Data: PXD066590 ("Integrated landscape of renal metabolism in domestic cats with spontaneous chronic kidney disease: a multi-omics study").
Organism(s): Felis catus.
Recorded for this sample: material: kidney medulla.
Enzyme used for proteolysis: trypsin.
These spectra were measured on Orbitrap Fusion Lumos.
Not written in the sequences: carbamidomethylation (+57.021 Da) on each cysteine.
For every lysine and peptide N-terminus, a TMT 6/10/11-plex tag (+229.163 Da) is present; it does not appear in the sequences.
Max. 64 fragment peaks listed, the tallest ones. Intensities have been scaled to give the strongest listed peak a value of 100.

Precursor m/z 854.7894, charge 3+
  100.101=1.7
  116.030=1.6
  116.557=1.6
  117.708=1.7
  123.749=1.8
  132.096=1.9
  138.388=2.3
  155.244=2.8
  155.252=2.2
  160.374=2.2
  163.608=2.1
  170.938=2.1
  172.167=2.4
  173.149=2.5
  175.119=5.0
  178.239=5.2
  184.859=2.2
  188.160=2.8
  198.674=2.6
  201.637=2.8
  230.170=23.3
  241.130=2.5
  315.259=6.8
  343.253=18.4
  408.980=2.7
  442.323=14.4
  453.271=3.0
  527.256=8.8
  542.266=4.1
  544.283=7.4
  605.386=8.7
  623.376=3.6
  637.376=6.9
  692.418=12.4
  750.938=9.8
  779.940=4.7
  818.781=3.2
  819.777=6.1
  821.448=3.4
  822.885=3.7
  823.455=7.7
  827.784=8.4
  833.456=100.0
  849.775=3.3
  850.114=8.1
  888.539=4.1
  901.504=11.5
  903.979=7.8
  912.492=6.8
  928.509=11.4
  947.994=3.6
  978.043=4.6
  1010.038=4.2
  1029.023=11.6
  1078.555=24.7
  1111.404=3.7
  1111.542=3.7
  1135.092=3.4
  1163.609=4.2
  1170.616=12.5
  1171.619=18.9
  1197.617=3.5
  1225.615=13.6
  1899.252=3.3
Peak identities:
175.119: y1+
544.283: y5+
343.253: b1+
442.323: b2+
605.386: b3+
692.418: b4+
888.539: b6+
637.376: b10++
1010.038: b17++
527.256: y5-NH3+
912.492: y9-CH4SO+
1225.615: y12-CH4SO+
1135.092: b20-H2O++
315.259: a1+
833.456: parent-CH4SO+++
230.170: intact tag
Top candidate: IVYSPVAGTRPSESM[Oxidation]VVPGNTR, probability 90%
Modifications: oxidation on M15
Monoisotopic mass: 2561.3475 Da
Precursor mass error: -0.4 ppm
Cleavages seen: 8 of 21
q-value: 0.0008
Source protein: Collagen type XII alpha 1 chain (COL12A1, A0ABI7XGY5)
Taxon: Felis catus
Residues the ladder does not order: P5-V6, A7-R10, P11-V17, P18-T21